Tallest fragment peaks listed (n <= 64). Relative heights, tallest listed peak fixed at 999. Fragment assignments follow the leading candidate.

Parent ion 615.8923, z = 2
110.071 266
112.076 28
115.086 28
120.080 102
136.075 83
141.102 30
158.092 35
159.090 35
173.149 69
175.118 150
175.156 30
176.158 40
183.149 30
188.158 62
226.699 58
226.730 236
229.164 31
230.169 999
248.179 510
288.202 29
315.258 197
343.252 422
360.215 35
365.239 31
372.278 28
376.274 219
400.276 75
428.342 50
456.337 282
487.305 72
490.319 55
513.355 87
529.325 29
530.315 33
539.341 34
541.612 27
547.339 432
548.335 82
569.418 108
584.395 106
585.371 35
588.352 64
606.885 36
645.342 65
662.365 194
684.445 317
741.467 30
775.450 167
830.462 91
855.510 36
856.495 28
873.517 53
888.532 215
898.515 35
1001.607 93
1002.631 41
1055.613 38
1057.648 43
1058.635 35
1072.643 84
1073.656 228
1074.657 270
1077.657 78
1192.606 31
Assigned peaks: 376.274 (y1 +K(tmt)); 490.319 (y2 +N); 547.339 (y3 +G); 662.365 (y4 +D); 775.450 (y5 +L); 888.532 (y6 +L); 343.252 (b1 +(tmt)-L); 456.337 (b2 +L); 569.418 (b3 +L); 684.445 (b4 +D); 741.467 (b5 +G); 855.510 (b6 +N); 529.325 (y3-18); 530.315 (y3-17); 645.342 (y4-17); 315.258 (a1); 428.342 (a2); 606.885 (p-18^2); 230.169 (intact tag); 548.335 (y3 iso1)
Top hit: (tmt)-LLLDGNK(tmt)
Certainty: 99%
Mods: a TMT 6/10/11-plex tag on the N-terminus and a TMT 6/10/11-plex tag on K7
Precursor error: -4.0 ppm
Bonds covered: 6 of 6
Measured neutral mass: 1229.770 Da

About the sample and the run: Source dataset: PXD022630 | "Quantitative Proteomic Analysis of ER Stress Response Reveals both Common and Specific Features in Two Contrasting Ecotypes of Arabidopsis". The sample was taken from Arabidopsis thaliana. Digested with trypsin. Instrument: Q Exactive (fragmentation by HCD).